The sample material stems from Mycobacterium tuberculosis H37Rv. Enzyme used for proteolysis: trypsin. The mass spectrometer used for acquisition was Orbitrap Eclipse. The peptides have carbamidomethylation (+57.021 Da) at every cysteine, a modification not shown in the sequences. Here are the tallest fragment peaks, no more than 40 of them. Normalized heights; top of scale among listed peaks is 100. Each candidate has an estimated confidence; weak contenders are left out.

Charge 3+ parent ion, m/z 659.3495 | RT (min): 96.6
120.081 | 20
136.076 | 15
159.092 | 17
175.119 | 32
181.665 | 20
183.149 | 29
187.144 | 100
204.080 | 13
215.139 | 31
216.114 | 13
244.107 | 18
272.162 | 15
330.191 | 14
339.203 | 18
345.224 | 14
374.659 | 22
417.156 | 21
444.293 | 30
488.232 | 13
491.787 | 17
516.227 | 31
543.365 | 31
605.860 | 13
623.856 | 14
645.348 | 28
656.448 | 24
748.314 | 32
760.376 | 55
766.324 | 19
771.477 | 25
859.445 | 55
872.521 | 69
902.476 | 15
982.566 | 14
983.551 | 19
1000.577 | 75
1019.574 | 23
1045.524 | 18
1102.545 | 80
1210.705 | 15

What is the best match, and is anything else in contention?
CAGGAVYSPIQTDLVVAVR (99%)

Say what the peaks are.
136.076 = Imm-Y, 175.119 = y_1, 204.080 = a_2, 339.203 = int PIQ, 345.224 = y_3, 417.156 = b_5, 444.293 = y_4, 488.232 = a_6, 491.787 = y_9-H2O++, 516.227 = b_6, 543.365 = y_5, 605.860 = y_11++, 656.448 = y_6, 748.314 = b_8-H2O, 766.324 = b_8, 771.477 = y_7, 872.521 = y_8, 982.566 = y_9-H2O, 983.551 = y_9-NH3, 1000.577 = y_9, 1210.705 = y_11

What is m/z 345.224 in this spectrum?
The peak at m/z 345.224 is assigned to y_3, which represents the last 3 residues (AVR), charge 1+.

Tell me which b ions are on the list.
b5, b6 and b8.

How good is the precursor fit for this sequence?
A theoretical m/z of 659.3472 puts the error at +3.5 ppm.

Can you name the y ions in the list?
y1, y3, y4, y5, y6, y7, y8, y9 and y11.